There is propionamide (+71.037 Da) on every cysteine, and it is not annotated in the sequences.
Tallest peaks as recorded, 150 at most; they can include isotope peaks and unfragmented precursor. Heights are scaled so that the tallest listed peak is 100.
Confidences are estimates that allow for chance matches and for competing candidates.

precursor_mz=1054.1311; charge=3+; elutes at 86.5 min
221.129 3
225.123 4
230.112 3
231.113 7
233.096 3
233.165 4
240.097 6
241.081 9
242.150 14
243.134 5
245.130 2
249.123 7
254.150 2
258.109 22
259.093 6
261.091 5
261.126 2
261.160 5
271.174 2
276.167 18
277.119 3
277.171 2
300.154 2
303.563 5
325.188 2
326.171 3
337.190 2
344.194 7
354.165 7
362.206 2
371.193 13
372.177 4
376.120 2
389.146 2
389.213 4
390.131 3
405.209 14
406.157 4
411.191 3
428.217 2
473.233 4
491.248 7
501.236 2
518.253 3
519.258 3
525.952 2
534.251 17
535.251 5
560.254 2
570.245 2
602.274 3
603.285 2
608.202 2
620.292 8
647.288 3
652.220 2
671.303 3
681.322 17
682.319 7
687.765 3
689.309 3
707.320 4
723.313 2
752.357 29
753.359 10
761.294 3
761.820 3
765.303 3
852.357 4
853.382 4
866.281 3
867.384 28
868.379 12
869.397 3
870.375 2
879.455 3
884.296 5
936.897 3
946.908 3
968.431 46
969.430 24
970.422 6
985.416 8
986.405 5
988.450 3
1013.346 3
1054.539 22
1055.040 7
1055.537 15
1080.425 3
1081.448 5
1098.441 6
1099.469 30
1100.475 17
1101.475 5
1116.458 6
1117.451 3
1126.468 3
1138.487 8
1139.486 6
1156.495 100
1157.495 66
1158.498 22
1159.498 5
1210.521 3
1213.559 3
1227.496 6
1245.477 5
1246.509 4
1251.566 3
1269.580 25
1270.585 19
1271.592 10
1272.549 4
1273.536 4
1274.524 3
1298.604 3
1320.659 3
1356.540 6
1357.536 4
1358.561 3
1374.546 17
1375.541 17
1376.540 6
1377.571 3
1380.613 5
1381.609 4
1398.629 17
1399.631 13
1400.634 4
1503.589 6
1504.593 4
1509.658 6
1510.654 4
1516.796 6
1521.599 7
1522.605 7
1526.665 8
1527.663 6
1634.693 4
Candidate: FTLEESYDMEEFLQELGMTDAFEETR (confidence 0.99)
Mass error: +4.4 ppm; Explained intensity: 80%; Bonds covered: 22 of 25; Organism: Bos taurus; Neutral mass: 3159.371 Da
Marked peaks: 221.129 -> a2; 225.123 -> LE-H2O internal; 230.112 -> QE-CO internal; 231.113 -> b2-H2O; 233.096 -> MT internal; 233.165 -> FL-CO internal; 240.097 -> QE-H2O internal; 241.081 -> EE-H2O internal; 242.150 -> LQ internal; 243.134 -> LE internal; 249.123 -> b2; 258.109 -> QE internal; 259.093 -> EE internal; 261.091 -> ME internal; 261.160 -> FL internal; 276.167 -> y2; 277.119 -> EF internal; 277.171 -> y2 M+1; 300.154 -> ELG internal; 344.194 -> b3-H2O; 354.165 -> LEE-H2O internal; 362.206 -> b3; 371.193 -> LQE internal; 372.177 -> LEE internal; 376.120 -> DME internal; 390.131 -> MEE internal; 405.209 -> y3; 406.157 -> EEF internal; 428.217 -> QELG internal; 473.233 -> b4-H2O; 491.248 -> b4; 534.251 -> y4; 535.251 -> y4 M+1; 570.245 -> y10-NH3(2+); 602.274 -> b5-H2O; 620.292 -> b5; 681.322 -> y5; 682.319 -> y5 M+1; 689.309 -> b6-H2O; 707.320 -> b6; 752.357 -> y6; 753.359 -> y6 M+1; 867.384 -> y7; 870.375 -> b7; 968.431 -> y8; 969.430 -> y8 M+1; 985.416 -> b8; 1081.448 -> y9-H2O; 1098.441 -> b9-H2O; 1099.469 -> y9; 1100.475 -> y9 M+1; 1101.475 -> y9 M+2; 1116.458 -> b9; 1138.487 -> y10-H2O; 1139.486 -> y10-H2O M+1; 1156.495 -> y10; 1157.495 -> y10 M+1; 1158.498 -> y10 M+2; 1159.498 -> y10 M+3; 1227.496 -> b10-H2O; 1251.566 -> y11-H2O; 1269.580 -> y11; 1270.585 -> y11 M+1; 1271.592 -> y11 M+2; 1356.540 -> b11-H2O; 1357.536 -> b11-H2O M+1; 1374.546 -> b11; 1375.541 -> b11 M+1; 1376.540 -> b11 M+2; 1380.613 -> y12-H2O; 1381.609 -> y12-H2O M+1; 1398.629 -> y12; 1399.631 -> y12 M+1; 1400.634 -> y12 M+2; 1503.589 -> b12-H2O; 1504.593 -> b12-H2O M+1; 1509.658 -> y13-NH3; 1510.654 -> y13-NH3 M+1; 1521.599 -> b12; 1522.605 -> b12 M+1; 1526.665 -> y13; 1527.663 -> y13 M+1; 1634.693 -> b13

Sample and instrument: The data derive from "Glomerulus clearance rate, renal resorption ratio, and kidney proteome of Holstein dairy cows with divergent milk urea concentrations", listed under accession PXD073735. The sample was taken from Bos taurus. Conditions of this sample: strain: German Holstein; material: kidney cortex and medulla; medium: total mixed ration, 15% crude protein. Protein cleavage by trypsin. What were the spectra measured on? Q Exactive HF.